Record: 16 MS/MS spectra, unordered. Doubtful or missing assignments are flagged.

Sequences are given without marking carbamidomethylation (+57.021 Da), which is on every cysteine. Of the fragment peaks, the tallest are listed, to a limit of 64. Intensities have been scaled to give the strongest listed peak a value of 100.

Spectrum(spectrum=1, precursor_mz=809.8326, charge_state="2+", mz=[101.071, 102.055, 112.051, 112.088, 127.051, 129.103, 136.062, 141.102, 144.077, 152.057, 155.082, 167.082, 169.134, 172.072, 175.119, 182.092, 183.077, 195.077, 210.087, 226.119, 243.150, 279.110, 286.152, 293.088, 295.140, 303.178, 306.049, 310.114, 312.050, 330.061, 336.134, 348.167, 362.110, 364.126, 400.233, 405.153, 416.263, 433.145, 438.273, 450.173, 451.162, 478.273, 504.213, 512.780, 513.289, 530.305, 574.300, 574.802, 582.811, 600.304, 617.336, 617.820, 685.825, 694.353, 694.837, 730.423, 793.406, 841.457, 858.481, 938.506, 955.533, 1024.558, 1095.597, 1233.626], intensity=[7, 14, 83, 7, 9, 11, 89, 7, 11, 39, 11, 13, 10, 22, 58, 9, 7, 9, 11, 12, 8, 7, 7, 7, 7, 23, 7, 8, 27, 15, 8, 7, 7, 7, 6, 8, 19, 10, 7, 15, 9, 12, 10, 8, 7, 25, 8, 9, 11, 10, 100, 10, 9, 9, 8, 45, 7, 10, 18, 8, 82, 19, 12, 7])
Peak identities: Imm-Q at 101.07; Imm-R-17 at 112.09; a2 at 144.08; b2 at 172.07; y1 at 175.12; int(PQ) at 226.12; y2-17 at 286.15; y2 at 303.18; y3 at 416.26; y8^2+ at 478.27; y9-98^2+ at 512.78; y4 at 530.31; y5 at 617.34; y6 at 730.42; y7-17 at 841.46; y7 at 858.48; y8-17 at 938.51; y8 at 955.53; y9-98 at 1024.56; y10-98 at 1095.60
Candidates, best first:
1. NGSS(ph)AS(ph)PQLSNLQR, tentative, 60%
2. NGS(ph)SAS(ph)PQLSNLQR, tentative, 40%
Localization is not certain.
Organism: Neurospora crassa | Precursor neutral mass: 1617.651 Da

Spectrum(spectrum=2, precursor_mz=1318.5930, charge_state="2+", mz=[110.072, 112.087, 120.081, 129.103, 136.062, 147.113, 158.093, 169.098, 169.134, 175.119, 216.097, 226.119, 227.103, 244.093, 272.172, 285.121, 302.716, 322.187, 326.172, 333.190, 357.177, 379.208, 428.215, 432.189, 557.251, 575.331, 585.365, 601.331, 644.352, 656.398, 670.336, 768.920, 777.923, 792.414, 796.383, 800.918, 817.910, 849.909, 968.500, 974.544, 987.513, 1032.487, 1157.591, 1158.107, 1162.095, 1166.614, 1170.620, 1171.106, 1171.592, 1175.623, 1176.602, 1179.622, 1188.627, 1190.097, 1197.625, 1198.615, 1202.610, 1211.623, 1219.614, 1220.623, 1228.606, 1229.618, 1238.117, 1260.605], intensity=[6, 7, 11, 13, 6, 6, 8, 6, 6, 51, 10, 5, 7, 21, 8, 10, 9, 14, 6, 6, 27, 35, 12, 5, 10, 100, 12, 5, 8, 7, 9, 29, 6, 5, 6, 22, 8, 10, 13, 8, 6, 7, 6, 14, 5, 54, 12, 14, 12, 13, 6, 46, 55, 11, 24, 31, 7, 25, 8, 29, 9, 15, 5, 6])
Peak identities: Imm-R-17 at 112.09; Imm-F at 120.08; y1-17 at 158.09; y1 at 175.12; a2 at 216.10; b2 at 244.09; y2 at 322.19; b3 at 357.18; y3 at 379.21; b4 at 428.22; b5 at 557.25; y5 at 575.33; y6-98 at 644.35; b6 at 670.34; y15-98^2+ at 800.92; y15-64^2+ at 817.91; y15^2+ at 849.91; y10-98 at 1032.49
Candidates, best first:
1. NELAELTS(ph)PTLTRPGSM(ox)S(ph)PVGFR, fairly confident, 90%
Theoretical neutral mass: 2635.1754 Da | Precursor error: -1.5 ppm | Intensity explained: 38% | Organism: Neurospora crassa | Precursor neutral mass: 2635.171 Da

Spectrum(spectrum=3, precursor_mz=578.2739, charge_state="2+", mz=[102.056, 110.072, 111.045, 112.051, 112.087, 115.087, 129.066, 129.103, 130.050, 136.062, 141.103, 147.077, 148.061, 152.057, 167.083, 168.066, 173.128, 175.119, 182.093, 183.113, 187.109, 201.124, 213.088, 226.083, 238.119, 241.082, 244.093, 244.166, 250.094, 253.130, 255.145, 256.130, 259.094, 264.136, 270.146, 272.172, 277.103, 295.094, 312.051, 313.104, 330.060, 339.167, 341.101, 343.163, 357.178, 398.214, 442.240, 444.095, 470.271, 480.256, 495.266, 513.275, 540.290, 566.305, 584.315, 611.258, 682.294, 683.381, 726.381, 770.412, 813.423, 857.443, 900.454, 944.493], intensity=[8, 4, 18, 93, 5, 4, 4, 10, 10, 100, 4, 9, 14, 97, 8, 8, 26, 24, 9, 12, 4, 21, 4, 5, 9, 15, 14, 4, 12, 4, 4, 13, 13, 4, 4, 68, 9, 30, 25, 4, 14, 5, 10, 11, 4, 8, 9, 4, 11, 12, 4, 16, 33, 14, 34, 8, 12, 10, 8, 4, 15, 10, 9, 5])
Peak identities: Imm-R-17 at 112.09; a2 at 173.13; y1 at 175.12; b2-18 at 183.11; b2 at 201.12; y2-17 at 255.15; b3-18 at 270.15; y2 at 272.17; b4-18 at 357.18; y4-98 at 442.24; y5-98 at 513.28; y6-98 at 584.32; y5 at 611.26; y6 at 682.29; y7-98 at 683.38; y8-98 at 770.41; y9-98 at 857.44; y10-98 at 944.49
Candidates, best first:
1. ISSSVAATS(ph)PR, fairly confident, 95%
Theoretical neutral mass: 1154.5333 Da | Precursor error: -0.0 ppm | Intensity explained: 27% | Organism: Neurospora crassa | Precursor neutral mass: 1154.533 Da

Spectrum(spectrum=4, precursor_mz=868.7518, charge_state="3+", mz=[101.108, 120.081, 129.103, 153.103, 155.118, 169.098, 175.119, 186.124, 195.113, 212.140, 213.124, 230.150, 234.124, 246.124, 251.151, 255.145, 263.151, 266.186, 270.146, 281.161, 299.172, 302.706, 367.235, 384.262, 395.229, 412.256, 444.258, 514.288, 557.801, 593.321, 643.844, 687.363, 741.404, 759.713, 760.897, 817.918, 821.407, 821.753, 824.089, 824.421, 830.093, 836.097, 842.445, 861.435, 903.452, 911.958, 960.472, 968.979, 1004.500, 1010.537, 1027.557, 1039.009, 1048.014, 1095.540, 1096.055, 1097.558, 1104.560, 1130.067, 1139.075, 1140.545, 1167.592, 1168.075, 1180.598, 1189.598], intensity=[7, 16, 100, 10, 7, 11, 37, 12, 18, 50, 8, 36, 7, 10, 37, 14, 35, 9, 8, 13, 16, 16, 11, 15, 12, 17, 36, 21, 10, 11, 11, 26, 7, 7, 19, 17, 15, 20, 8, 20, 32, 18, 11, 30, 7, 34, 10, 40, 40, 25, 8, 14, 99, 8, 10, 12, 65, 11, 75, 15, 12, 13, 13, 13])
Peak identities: a1 at 101.11; Imm-F at 120.08; int(PA) at 169.10; y1 at 175.12; b2-18 at 212.14; b2-17 at 213.12; b2 at 230.15; int(PAT) at 270.15; b3-98 at 299.17; b4-98 at 412.26; y4 at 444.26; y10^2+ at 514.29; y11^2+ at 557.80; y12^2+ at 593.32; y13^2+ at 643.84; y14^2+ at 687.36; y7-17 at 741.40; y15^2+ at 760.90; y16^2+ at 817.92; parent-98^3+ at 836.10; y8-17 at 842.45; y17^2+ at 861.44; y18-17^2+ at 903.45; y18^2+ at 911.96; y19-17^2+ at 960.47; y19^2+ at 968.98; y20^2+ at 1004.50; y10-17 at 1010.54; y10 at 1027.56; y21-18^2+ at 1039.01; y21^2+ at 1048.01; y22-18^2+ at 1095.54; y22^2+ at 1104.56; y23-98^2+ at 1139.08; y24-98^2+ at 1189.60
Candidates, best first:
1. KTS(ph)ISANTSNFSTASPATASRPATR, leaning, 80%
2. KTSIS(ph)ANTSNFSTASPATASRPATR, doubtful, 15%
Localization is not certain.
Organism: Neurospora crassa | Precursor neutral mass: 2603.234 Da

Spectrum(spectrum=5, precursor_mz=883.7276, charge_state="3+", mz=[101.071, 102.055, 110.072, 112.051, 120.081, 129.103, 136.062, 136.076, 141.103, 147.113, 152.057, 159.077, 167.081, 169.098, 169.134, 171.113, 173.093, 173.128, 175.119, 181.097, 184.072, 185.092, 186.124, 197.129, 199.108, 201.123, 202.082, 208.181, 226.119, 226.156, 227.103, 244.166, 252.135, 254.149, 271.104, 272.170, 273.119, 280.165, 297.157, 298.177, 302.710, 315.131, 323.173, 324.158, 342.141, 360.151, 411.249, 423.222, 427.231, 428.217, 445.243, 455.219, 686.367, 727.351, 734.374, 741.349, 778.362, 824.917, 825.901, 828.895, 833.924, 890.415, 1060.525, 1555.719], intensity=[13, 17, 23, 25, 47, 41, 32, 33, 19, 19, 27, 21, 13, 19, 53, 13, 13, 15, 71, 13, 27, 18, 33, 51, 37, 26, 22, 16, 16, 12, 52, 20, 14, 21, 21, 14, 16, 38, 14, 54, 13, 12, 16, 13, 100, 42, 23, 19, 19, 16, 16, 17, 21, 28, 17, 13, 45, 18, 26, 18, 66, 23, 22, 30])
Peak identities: Imm-E at 102.06; Imm-H at 110.07; Imm-Y at 136.08; b2 at 159.08; y1 at 175.12; int(GSG-18) at 184.07; int(GSG) at 202.08; b3 at 273.12; int(SIP-18) at 280.17; int(SIP) at 298.18; int(PEP) at 324.16; b4-18 at 342.14; b4 at 360.15; y3 at 411.25; int(PEPV) at 423.22; b5-18 at 455.22; y7 at 727.35; b8-18 at 778.36; y16-98^2+ at 828.90; y8 at 890.42; y10 at 1060.53; y15-98 at 1555.72
Candidates, best first:
1. ASNSIPEPVTPVS(ph)DDGLYGSGDVHR, fairly confident, 90%
Theoretical neutral mass: 2648.1756 Da | Precursor error: -5.5 ppm | Intensity explained: 42% | Organism: Neurospora crassa | Precursor neutral mass: 2648.161 Da

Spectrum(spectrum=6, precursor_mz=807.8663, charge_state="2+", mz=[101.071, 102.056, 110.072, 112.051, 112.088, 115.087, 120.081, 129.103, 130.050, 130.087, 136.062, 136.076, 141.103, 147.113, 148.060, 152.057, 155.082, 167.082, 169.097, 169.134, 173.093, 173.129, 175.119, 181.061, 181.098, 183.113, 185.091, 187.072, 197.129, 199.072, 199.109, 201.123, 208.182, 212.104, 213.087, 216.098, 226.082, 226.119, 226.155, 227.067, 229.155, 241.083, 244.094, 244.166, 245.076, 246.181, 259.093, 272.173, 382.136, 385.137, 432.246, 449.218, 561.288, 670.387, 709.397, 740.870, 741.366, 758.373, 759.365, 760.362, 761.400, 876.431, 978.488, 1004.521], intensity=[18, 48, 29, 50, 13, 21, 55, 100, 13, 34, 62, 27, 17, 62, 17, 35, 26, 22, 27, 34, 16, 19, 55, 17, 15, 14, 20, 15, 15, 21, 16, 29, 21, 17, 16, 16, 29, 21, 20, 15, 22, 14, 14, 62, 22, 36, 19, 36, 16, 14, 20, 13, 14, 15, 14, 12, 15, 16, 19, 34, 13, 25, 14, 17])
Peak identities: a1 at 102.06; y1-18 at 129.10; y1-17 at 130.09; y1 at 147.11; a2 at 216.10; b2-18 at 226.08; b2-17 at 227.07; y2-17 at 229.16; b2 at 244.09; y2 at 246.18; y4 at 432.25; y5 at 561.29; y7 at 761.40; y8 at 876.43; y9 at 1004.52
Candidates, best first:
1. ENS(ph)SIKDSIEGEVK, tentative, 60%
2. ENSS(ph)IKDSIEGEVK, doubtful, 35%
Localization is not certain.
Organism: Neurospora crassa | Precursor neutral mass: 1613.718 Da

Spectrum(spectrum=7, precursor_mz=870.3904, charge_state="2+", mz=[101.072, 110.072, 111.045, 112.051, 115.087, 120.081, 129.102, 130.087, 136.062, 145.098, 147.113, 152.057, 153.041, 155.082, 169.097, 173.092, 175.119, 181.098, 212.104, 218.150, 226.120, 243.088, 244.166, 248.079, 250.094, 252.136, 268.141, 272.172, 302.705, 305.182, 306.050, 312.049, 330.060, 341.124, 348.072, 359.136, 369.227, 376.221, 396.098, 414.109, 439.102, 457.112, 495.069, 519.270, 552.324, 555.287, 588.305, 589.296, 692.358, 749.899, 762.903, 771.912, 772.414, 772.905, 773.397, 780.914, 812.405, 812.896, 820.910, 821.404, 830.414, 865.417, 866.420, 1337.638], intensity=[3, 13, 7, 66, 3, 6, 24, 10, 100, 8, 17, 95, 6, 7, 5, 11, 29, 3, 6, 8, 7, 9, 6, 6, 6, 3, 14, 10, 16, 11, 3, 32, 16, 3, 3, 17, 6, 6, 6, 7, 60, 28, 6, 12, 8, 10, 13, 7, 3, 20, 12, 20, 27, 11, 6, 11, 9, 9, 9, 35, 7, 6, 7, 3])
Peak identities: Imm-Q at 101.07; y1-18 at 129.10; y1-17 at 130.09; y1 at 147.11; y2 at 218.15; b2 at 268.14; y3 at 305.18; y4 at 376.22; b5-98 at 519.27; y7-17 at 588.31; y8 at 692.36; parent-98^2+ at 821.40; b15-98 at 1337.64
Candidates, best first:
1. (pyro)-QRPAT(ph)ATGMASGTAASAK, tentative, 55%
2. (pyro)-QRPATAT(ph)GMASGTAASAK, doubtful, 30%
3. another sequence or form, doubtful, 15%
Localization is not certain.
Organism: Neurospora crassa | Precursor neutral mass: 1738.766 Da

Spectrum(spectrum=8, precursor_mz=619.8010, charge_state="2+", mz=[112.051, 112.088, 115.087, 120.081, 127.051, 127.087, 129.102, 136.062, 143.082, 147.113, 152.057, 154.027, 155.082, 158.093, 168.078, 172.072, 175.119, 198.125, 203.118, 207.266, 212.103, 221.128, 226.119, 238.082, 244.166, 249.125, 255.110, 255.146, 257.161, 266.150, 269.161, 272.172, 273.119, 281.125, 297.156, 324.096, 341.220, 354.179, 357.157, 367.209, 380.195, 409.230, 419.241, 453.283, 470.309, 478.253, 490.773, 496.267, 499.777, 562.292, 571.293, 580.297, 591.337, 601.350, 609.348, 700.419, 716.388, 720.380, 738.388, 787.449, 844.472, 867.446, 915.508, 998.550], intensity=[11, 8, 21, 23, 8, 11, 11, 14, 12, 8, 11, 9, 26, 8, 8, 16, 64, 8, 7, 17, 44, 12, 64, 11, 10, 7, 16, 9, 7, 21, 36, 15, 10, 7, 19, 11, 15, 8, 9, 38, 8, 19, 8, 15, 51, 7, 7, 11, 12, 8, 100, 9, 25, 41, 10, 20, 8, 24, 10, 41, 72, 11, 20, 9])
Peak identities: Imm-R-17 at 112.09; a2 at 115.09; b2 at 143.08; y1-17 at 158.09; y1 at 175.12; b3-98 at 226.12; y2-17 at 257.16; b4-98 at 297.16; b3 at 324.10; b5-98 at 354.18; y4-17 at 453.28; y4 at 470.31; y10-98^2+ at 499.78; y5 at 601.35; y6 at 700.42; y7 at 787.45; y8 at 844.47; b10-98 at 867.45; y9 at 915.51; y10-98 at 998.55
Candidates, best first:
1. AAT(ph)AGSVMPVVR, confident, 99%
Theoretical neutral mass: 1237.5890 Da | Precursor error: -1.3 ppm | Intensity explained: 42% | Organism: Neurospora crassa | Precursor neutral mass: 1237.587 Da

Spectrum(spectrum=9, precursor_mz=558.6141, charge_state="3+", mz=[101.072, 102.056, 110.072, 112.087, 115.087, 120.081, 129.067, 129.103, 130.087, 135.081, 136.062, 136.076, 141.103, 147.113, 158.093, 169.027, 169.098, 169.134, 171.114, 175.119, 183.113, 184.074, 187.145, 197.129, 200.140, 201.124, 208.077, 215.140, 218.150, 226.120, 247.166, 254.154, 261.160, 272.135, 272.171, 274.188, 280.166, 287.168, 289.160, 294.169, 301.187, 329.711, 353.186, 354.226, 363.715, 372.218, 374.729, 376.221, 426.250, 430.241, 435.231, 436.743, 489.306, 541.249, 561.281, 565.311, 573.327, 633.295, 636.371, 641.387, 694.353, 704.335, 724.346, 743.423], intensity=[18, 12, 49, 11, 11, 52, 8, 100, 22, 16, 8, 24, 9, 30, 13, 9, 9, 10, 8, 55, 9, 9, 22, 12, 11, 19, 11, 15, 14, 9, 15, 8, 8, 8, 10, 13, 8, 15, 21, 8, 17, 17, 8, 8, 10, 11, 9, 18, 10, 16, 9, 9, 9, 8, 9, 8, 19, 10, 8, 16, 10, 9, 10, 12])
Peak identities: Imm-R-17 at 112.09; Imm-F at 120.08; y1-18 at 129.10; y1-17 at 130.09; y1 at 147.11; y2-18 at 200.14; y2-17 at 201.12; y2 at 218.15; b2 at 272.14; y4 at 376.22; b8-98^2+ at 435.23; y5 at 489.31; y6 at 636.37
Candidates, best first:
1. DRKIS(ph)TADAFISAAK, tentative, 60%
2. DRKIST(ph)ADAFISAAK, tentative, 40%
Localization is not certain.
Organism: Neurospora crassa | Precursor neutral mass: 1672.820 Da

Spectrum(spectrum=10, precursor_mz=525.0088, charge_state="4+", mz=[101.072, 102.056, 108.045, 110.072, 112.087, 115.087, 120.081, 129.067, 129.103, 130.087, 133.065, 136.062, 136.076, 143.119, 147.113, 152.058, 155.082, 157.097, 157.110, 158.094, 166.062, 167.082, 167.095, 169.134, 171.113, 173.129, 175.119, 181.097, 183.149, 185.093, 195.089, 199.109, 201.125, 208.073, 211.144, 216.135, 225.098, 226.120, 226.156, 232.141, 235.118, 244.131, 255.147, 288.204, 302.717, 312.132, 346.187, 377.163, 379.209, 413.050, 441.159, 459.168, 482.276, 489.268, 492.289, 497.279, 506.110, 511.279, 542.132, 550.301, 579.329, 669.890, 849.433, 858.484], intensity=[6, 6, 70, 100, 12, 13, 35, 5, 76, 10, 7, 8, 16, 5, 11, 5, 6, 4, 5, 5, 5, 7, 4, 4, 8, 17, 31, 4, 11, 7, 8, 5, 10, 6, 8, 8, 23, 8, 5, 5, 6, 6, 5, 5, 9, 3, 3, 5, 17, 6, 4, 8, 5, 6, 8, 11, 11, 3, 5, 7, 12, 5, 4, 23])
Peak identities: Imm-H at 110.07; Imm-R-17 at 112.09; Imm-F at 120.08; y1-18 at 157.11; y1-17 at 158.09; y1 at 175.12; b2 at 225.10; y2 at 232.14; b3 at 312.13; y3 at 379.21; b4-18 at 441.16; b4 at 459.17; y4 at 492.29; y5 at 579.33; y8-98 at 858.48
Candidates, best first:
1. SHSM(ox)PTLDKKPS(ph)ISLFGR, leaning, 75%
2. SHSM(ox)PTLDKKPSIS(ph)LFGR, doubtful, 15%
3. SHSM(ox)PT(ph)LDKKPSISLFGR, doubtful, 5%
Localization is not certain.
Organism: Neurospora crassa | Precursor neutral mass: 2096.006 Da

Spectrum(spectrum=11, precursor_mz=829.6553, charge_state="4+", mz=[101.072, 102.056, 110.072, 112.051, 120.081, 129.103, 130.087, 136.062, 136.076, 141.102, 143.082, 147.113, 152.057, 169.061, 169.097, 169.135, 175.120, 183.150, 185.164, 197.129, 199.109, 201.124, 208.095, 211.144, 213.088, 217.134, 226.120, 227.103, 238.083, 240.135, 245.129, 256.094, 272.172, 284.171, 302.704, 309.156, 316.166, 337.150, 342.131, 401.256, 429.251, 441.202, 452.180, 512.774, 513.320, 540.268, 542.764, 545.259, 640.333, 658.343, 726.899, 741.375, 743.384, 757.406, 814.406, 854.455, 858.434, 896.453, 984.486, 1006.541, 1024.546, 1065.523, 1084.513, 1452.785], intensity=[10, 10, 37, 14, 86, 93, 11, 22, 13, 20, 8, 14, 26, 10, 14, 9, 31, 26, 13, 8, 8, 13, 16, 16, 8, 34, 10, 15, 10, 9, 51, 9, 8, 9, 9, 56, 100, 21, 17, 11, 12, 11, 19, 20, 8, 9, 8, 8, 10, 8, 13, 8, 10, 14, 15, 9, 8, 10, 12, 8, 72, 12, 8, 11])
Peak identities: a1 at 102.06; Imm-H at 110.07; Imm-F at 120.08; y1-18 at 129.10; y1-17 at 130.09; y1 at 147.11; b2-18 at 169.06; b3-98 at 256.09; y2 at 284.17; int(PFA) at 316.17; int(DPE) at 342.13; int(PFAL) at 429.25; int(VDPE) at 441.20; y9^2+ at 512.77; y4 at 513.32; int(PEDVV) at 540.27; int(PLADDK) at 640.33; y13^2+ at 726.90; y7 at 814.41; y9-18 at 1006.54; y9 at 1024.55; y13 at 1452.79
Candidates, best first:
1. EGS(ph)VDPEDVVKTAEDLVPFALPLADDKTHK, tentative, 50%
2. EGSVDPEDVVKT(ph)AEDLVPFALPLADDKTHK, doubtful, 10%
3. another sequence or form, tentative, 40%
Localization is not certain.
Precursor neutral mass: 3314.592 Da

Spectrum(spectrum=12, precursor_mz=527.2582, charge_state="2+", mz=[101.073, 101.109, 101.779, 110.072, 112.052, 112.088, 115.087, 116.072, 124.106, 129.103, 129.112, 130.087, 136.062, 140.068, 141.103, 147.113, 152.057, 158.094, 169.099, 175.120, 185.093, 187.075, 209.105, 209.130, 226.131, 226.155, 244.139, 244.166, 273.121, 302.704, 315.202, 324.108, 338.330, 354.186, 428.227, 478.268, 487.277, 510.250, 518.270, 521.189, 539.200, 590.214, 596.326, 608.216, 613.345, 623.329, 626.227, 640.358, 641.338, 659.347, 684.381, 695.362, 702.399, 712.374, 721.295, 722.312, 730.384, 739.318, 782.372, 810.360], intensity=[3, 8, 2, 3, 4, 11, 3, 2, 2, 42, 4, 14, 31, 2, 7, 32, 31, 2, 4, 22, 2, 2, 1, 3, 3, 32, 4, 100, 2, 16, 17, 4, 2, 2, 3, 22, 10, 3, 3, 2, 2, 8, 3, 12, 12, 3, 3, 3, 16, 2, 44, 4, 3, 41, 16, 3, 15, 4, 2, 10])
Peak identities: Imm-K at 101.11; Imm-R-17 at 112.09; y1-18 at 129.10; a1 at 129.11; y1-17 at 130.09; int(AP-28) at 141.10; y1 at 147.11; int(AP) at 169.10; b2-98 at 226.13; y2-18 at 226.16; y2 at 244.17; y3 at 315.20; b2 at 324.11; b3-98 at 354.19; parent-98^2+ at 478.27; b4-18 at 521.19; b4 at 539.20; b5-18 at 608.22; b5 at 626.23; b6-98 at 641.34; b7-98 at 712.37; b6-18 at 721.30; b6 at 739.32; b7 at 810.36
Candidates, best first:
1. RS(ph)QSSIAPK, fairly confident, 95%
Theoretical neutral mass: 1052.5016 Da | Precursor error: +0.3 ppm | Intensity explained: 62% | Organism: Neurospora crassa | Precursor neutral mass: 1052.502 Da

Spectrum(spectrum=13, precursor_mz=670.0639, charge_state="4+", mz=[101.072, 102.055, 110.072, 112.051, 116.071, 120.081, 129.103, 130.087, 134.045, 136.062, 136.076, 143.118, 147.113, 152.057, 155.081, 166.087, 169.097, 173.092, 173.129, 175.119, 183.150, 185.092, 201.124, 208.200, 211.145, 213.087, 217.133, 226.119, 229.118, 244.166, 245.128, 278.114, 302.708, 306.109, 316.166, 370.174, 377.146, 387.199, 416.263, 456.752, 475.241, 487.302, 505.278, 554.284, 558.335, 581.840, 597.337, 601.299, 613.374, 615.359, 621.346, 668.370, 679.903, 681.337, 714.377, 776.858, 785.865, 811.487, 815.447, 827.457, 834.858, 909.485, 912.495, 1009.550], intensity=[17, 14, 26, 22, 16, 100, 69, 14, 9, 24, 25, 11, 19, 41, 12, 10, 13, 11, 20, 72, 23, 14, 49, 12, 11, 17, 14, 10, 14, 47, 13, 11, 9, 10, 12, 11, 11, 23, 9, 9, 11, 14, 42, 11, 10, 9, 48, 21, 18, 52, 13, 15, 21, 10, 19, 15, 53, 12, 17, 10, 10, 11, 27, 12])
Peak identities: Imm-F at 120.08; y1 at 175.12; int(AGP) at 226.12; int(PFA) at 316.17; y3-17 at 370.17; y3 at 387.20; y8^2+ at 456.75; y9^2+ at 505.28; b5-18 at 554.28; y5 at 597.34; y6 at 668.37; b17-98^2+ at 785.87; y7 at 815.45; b17^2+ at 834.86; y8 at 912.50; y9 at 1009.55
Candidates, best first:
1. RGSRDAGPLS(ph)AGSSSSDPPFAPIPDR, tentative, 60%
2. RGS(ph)RDAGPLSAGSSSSDPPFAPIPDR, doubtful, 15%
3. RGSRDAGPLSAGS(ph)SSSDPPFAPIPDR, doubtful, 5%
4. another sequence or form, doubtful, 20%
Localization is not certain.
Precursor neutral mass: 2676.226 Da

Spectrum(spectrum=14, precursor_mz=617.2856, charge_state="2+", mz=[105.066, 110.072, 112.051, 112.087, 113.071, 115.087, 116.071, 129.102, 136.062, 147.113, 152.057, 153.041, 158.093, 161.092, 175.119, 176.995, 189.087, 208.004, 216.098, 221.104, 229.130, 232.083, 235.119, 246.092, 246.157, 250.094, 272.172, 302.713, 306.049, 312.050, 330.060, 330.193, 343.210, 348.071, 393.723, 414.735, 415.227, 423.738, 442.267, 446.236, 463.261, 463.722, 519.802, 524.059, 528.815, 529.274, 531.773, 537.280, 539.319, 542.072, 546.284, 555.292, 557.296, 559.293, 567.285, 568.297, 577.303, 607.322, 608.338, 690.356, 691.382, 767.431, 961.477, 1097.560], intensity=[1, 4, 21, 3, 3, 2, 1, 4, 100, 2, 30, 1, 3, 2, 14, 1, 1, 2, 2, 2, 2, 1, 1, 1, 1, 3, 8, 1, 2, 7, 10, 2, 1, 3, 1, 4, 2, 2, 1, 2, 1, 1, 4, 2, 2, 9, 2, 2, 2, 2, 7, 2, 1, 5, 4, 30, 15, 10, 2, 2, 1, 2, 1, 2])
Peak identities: Imm-R-17 at 112.09; y1-17 at 158.09; a2 at 161.09; y1 at 175.12; b2 at 189.09; y2-17 at 229.13; y2 at 246.16; b4 at 446.24; b5-98 at 529.27; parent-98^2+ at 568.30; y5 at 607.32; y6-98 at 690.36; b9-98 at 961.48
Candidates, best first:
1. TSTRT(ph)PTYAR, confident, 99%
Theoretical neutral mass: 1232.5551 Da | Precursor error: +1.3 ppm | Intensity explained: 22% | Organism: Neurospora crassa | Precursor neutral mass: 1232.557 Da

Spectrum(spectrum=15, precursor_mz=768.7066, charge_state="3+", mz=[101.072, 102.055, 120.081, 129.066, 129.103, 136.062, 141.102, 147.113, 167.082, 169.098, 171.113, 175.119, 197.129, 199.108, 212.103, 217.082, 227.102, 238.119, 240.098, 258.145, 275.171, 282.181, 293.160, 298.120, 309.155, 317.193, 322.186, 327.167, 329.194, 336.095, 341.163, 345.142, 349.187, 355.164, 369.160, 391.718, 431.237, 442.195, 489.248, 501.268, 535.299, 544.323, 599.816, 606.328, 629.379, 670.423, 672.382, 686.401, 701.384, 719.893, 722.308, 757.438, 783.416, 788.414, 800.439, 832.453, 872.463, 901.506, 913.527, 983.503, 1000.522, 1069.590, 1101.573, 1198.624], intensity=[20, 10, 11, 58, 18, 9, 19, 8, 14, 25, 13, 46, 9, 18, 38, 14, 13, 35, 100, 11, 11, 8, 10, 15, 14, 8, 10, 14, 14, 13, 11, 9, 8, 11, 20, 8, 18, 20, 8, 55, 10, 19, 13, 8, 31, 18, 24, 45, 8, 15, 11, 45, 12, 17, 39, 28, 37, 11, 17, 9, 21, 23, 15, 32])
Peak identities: Imm-Q at 101.07; a1 at 102.06; y1 at 175.12; b2 at 217.08; y3 at 317.19; y4 at 431.24; y5 at 544.32; y6 at 672.38; b6 at 722.31; y7-17 at 783.42; y7 at 800.44; y8 at 913.53
Candidates, best first:
1. (ac)-SSPVKT(ph)PPMSEQIQQLNAAR, leaning, 75%
2. (ac)-SSPVKTPPMS(ph)EQIQQLNAAR, doubtful, 10%
3. another sequence or form, doubtful, 15%
Localization is not certain.
Organism: Neurospora crassa | Precursor neutral mass: 2303.098 Da

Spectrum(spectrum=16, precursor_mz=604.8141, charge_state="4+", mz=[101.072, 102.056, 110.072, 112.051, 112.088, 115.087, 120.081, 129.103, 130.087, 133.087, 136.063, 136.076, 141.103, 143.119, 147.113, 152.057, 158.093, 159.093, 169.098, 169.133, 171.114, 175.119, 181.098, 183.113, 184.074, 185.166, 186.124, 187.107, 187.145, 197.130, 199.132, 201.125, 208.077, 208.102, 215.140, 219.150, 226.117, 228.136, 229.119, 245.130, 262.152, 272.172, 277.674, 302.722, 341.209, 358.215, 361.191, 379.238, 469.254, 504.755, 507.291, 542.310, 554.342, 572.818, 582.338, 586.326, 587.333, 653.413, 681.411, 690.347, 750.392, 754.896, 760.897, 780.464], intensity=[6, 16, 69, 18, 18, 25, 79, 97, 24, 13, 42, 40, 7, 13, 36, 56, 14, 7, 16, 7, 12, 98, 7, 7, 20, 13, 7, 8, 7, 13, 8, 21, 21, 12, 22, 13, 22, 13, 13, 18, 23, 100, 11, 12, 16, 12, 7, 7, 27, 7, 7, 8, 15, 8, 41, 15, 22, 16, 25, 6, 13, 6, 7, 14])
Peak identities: Imm-Q at 101.07; Imm-E at 102.06; Imm-R-17 at 112.09; y1-17 at 158.09; y1 at 175.12; y2 at 272.17; b6^2+ at 341.21; b4 at 469.25; a5 at 554.34; b5 at 582.34; a6 at 653.41; b6 at 681.41; y12^2+ at 690.35; b7 at 780.46
Candidates, best first:
1. SRPQIVVAADETLVGSRPST(ph)PR, doubtful, 35%
2. SRPQIVVAADET(ph)LVGSRPSTPR, doubtful, 35%
3. SRPQIVVAADETLVGS(ph)RPSTPR, doubtful, 15%
4. SRPQIVVAADETLVGSRPS(ph)TPR, doubtful, 5%
Localization is not certain.
Organism: Neurospora crassa | Precursor neutral mass: 2415.227 Da

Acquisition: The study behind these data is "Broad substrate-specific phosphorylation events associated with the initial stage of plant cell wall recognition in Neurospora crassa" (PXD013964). Derived from Neurospora crassa. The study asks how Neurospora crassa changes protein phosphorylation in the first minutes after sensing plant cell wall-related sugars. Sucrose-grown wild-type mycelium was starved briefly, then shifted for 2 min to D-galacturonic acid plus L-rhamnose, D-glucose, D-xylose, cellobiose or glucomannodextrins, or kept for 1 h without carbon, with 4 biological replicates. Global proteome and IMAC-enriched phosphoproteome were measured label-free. Digestion of the proteins employed trypsin. Analysis was carried out on Q Exactive.